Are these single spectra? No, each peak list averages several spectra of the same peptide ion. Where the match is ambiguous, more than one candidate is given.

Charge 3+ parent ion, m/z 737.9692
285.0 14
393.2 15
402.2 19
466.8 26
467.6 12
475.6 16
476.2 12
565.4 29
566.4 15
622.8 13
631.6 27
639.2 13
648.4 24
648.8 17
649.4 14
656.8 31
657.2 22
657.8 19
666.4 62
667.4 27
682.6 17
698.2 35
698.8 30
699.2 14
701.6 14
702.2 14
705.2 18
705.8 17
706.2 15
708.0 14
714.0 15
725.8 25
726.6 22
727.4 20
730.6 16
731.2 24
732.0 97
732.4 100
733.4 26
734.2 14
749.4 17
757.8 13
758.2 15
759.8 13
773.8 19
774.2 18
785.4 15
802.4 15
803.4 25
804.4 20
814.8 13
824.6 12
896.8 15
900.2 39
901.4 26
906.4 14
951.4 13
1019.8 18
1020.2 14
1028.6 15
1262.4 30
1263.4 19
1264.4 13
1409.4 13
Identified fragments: parent-H2O(3+) at 732.4; y5 at 666.4; b7 at 900.2; b5 at 698.2; y10(2+) at 656.8; b10 at 1262.4; y4 or b9-H2O(2+) at 565.4; b10(2+) at 631.6; y5 M+1 at 667.4; y6 at 803.4; b10 M+1 at 1263.4; b12(2+) at 773.8; y3 at 402.2; y16(2+) at 1028.6; b6 or y6-H2O at 785.4; b6(2+) at 393.2; y12(2+) at 758.2; b11 at 1409.4; b10-H2O(2+) at 622.8; b13(2+) at 824.6
Assignment: RHEC[Carbamidomethyl]DSDC[Carbamidomethyl]SDFHTYLNR (confidence 99%)
Molecular formula: C89H130N30O33S2; Monoisotopic mass: 2210.8858 Da; Intensity explained: 40%; Backbone bonds with an ion: 9 of 16; Residues whose order the peaks leave open: H2-D5, C8-D10, L15-R17

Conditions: The material is from Danio rerio. The spectra were recorded with CID fragmentation. Fragment tolerance: 0.5 m/z.